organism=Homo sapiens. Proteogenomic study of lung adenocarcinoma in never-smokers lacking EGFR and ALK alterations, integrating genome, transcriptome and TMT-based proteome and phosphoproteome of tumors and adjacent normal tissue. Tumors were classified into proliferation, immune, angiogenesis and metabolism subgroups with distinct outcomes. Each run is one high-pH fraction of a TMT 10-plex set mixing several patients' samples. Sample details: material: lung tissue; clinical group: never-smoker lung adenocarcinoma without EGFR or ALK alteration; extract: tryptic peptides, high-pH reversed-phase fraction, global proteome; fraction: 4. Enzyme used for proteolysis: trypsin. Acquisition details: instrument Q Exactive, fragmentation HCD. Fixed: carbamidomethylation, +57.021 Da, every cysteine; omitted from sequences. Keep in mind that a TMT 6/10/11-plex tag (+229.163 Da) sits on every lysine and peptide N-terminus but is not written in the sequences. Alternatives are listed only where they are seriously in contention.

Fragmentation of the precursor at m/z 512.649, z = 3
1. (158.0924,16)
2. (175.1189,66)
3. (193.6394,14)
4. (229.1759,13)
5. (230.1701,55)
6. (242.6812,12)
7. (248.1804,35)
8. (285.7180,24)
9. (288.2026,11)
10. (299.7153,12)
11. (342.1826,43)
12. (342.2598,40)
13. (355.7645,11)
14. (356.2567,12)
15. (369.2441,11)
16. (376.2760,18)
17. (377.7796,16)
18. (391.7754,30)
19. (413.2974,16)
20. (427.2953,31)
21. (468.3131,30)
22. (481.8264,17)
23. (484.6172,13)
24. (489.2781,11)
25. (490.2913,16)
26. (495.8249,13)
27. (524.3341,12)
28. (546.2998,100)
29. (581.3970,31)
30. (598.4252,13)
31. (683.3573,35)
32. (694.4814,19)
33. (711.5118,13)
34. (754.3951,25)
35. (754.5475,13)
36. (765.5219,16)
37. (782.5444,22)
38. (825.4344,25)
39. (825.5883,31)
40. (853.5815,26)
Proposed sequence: RVLIAAHGNSLR (confident)
Mods: only the fixed ones
Molecular formula: C64[13C]4H119N22[15N]O17
Intensity explained: 75%
Cleavages seen: 9 of 11
Peaks accounted for:
1. (158.0924,16) y1-NH3
2. (175.1189,66) y1
3. (193.6394,14) b1++
4. (229.1759,13) ?
5. (230.1701,55) cleaved tag
6. (242.6812,12) ?
7. (248.1804,35) ?
8. (285.7180,24) ?
9. (288.2026,11) y2
10. (299.7153,12) b3++
11. (342.1826,43) y6++
12. (342.2598,40) ?
13. (355.7645,11) ?
14. (356.2567,12) b4++
15. (369.2441,11) ?
16. (376.2760,18) ?
17. (377.7796,16) ?
18. (391.7754,30) b5++
19. (413.2974,16) ?
20. (427.2953,31) b6++
21. (468.3131,30) b2-NH3
22. (481.8264,17) ?
23. (484.6172,13) ?
24. (489.2781,11) y4
25. (490.2913,16) ?
26. (495.8249,13) b7++
27. (524.3341,12) b8++
28. (546.2998,100) y5
29. (581.3970,31) b3-NH3
30. (598.4252,13) b3
31. (683.3573,35) y6
32. (694.4814,19) b4-NH3
33. (711.5118,13) b4
34. (754.3951,25) y7
35. (754.5475,13) a5
36. (765.5219,16) b5-NH3
37. (782.5444,22) b5
38. (825.4344,25) y8
39. (825.5883,31) a6
40. (853.5815,26) b6